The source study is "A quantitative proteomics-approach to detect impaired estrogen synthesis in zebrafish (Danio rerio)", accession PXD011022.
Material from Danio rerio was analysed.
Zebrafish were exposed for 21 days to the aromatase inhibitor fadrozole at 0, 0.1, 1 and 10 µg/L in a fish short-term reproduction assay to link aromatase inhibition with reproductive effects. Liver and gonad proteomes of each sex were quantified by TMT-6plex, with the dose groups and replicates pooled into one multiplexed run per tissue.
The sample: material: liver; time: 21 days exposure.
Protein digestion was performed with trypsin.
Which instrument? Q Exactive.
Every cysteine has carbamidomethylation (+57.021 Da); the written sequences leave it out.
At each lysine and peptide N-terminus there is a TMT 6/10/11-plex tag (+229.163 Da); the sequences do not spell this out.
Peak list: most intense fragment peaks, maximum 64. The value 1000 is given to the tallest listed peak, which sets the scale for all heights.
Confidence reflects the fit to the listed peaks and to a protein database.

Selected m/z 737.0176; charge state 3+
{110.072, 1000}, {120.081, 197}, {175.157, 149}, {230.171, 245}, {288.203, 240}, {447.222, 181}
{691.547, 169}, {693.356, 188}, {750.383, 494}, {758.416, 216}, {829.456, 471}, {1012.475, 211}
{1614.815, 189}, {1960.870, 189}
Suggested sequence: GCFVGFDCAHAVGNAELR [0.90]
Formula: C92[13C]4H146N27[15N]O28S2 | Precursor mass error: -4.4 ppm | Backbone bonds with an ion: 7 of 17 | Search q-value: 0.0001 | From protein: Kynureninase (kynu, A0A0R4IQY2) | Protein positions: 236-253
Assigned peaks: 110.072 -> imm H; 120.081 -> imm F; 230.171 -> intact tag; 288.203 -> y2; 447.222 -> b2; 693.356 -> b4; 750.383 -> b5; 758.416 -> y7; 829.456 -> y8; 1012.475 -> b7